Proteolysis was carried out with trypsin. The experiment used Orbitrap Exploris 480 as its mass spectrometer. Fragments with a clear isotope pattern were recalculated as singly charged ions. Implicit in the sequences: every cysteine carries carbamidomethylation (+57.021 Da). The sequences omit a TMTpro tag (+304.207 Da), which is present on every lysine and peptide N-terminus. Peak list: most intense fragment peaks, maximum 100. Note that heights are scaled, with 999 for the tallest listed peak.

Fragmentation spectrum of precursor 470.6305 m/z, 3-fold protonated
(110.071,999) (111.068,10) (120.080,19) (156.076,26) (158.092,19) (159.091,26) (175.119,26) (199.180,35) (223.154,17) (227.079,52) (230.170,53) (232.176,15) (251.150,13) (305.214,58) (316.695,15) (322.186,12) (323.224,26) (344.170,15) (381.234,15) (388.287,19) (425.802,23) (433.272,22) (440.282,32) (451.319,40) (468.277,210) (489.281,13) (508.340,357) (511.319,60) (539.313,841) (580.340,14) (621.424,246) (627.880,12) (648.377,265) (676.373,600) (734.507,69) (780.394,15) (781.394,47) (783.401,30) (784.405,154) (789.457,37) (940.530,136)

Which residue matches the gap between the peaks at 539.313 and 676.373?
Difference 137.060, in line with histidine (H) (residue mass 137.059).

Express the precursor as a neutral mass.
Result 1408.870 Da; calc: (m/z − 1.00728) × 3.

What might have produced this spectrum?
YAHLIGK (0.99)

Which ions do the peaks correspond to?
immonium H: 110.071
internal HL-CO: 223.154
internal HL: 251.150
tag ion: 305.214
internal AHL: 322.186
a1: 440.282
y1: 451.319
b1: 468.277
y2: 508.340
a2: 511.319
b2: 539.313
y3: 621.424
a3: 648.377
b3: 676.373
y4: 734.507
b4: 789.457